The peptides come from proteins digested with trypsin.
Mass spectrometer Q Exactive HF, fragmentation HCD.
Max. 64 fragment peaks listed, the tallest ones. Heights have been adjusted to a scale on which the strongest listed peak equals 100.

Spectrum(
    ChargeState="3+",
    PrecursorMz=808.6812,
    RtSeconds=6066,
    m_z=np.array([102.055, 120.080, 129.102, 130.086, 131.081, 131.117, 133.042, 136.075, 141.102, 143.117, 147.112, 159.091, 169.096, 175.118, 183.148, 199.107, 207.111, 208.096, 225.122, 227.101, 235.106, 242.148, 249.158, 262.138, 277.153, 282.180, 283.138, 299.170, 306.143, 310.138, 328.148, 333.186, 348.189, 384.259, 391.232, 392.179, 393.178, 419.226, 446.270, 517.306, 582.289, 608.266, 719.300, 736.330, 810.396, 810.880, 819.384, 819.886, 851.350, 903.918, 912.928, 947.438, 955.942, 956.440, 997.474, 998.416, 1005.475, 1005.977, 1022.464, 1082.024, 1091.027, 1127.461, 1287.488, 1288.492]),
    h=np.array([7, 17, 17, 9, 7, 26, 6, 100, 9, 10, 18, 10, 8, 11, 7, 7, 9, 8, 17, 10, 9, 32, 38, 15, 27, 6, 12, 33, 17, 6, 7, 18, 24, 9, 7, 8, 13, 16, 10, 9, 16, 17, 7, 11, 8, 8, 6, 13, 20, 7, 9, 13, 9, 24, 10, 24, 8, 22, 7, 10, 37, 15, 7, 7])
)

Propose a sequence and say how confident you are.
IYAAYIDPETC(cam)EFDQSQMDK 99%

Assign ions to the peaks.
136.075 imm(Y) | 249.158 a2 | 277.153 b2 | 348.189 b3 | 998.416 y8 | 851.350 y7 | 147.112 y1 | 608.266 y5 | 129.102 y1-H2O | 306.143 int(YAA) | 120.080 imm(F) | 582.289 b5 | 419.226 b4 | 262.138 y2 | 1127.461 y9 | 393.178 y3 | 736.330 y6 | 227.101 int(PE) | 235.106 int(YA) | 130.086 y1-NH3 | 207.111 int(YA-CO) | 810.396 b7 | 392.179 int(YID) | 199.107 int(PE-CO) | 328.148 int(PET) | 1288.492 y10 isotope | 102.055 imm(E) | 719.300 y6-NH3 | 391.232 a4 | 1287.488 y10 | 310.138 int(PET-H2O) | 133.042 imm(C(cam))

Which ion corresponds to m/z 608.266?
The signal at m/z 608.266 is annotated y5: the last 5 residues (SQMDK), charge 1+.

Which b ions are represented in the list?
b2, b3, b4, b5 and b7.